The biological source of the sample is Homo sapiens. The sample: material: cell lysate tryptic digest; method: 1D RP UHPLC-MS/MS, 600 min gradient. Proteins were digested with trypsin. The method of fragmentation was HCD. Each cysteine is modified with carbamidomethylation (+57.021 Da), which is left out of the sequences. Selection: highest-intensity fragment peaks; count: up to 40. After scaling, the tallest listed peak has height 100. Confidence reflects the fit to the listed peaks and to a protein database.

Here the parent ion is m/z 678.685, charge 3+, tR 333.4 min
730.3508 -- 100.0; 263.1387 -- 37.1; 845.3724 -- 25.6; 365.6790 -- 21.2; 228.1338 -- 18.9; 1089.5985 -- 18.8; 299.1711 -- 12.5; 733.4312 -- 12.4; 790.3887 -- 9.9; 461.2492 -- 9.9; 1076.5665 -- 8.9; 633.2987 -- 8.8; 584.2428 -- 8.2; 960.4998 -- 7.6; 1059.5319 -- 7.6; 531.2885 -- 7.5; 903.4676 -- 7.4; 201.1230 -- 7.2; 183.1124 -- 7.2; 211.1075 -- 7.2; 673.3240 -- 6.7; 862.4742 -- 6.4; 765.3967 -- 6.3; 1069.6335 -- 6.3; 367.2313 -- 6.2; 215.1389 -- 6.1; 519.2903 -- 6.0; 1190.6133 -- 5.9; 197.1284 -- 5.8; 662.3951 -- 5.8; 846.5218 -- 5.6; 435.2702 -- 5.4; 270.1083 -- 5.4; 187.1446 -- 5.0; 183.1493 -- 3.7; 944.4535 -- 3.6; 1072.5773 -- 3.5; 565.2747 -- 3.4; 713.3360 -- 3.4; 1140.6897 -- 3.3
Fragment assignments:
- b2-NH3, 211.1075
- b2, 228.1338
- int. DPG, 270.1083
- b3, 299.1711
- y6++, 365.6790
- int. ALLH, 435.2702
- y3, 461.2492
- int. PGDWQ, 584.2428
- y5, 633.2987
- b6, 662.3951
- y6-NH3, 713.3360
- y6, 730.3508
- b7, 733.4312
- y7, 845.3724
- b8, 846.5218
- y16++, 903.4676
- y8, 944.4535
- y17++, 960.4998
- b10-NH3, 1072.5773
- b10, 1089.5985
Potential peptides: {"LNALLHALNEVDPGDWQK via the M+1 peak": 0.90}
Theoretical neutral mass: 2032.0378 Da; Share of listed intensity explained: 65%; Bonds covered: 11 of 17; From protein: Nucleolar pre-ribosomal-associated protein 1 (URB1, O60287); Residues: 1415-1432; Order taken from the database: L4-H6, N9-E10, G14-D15, W16-K18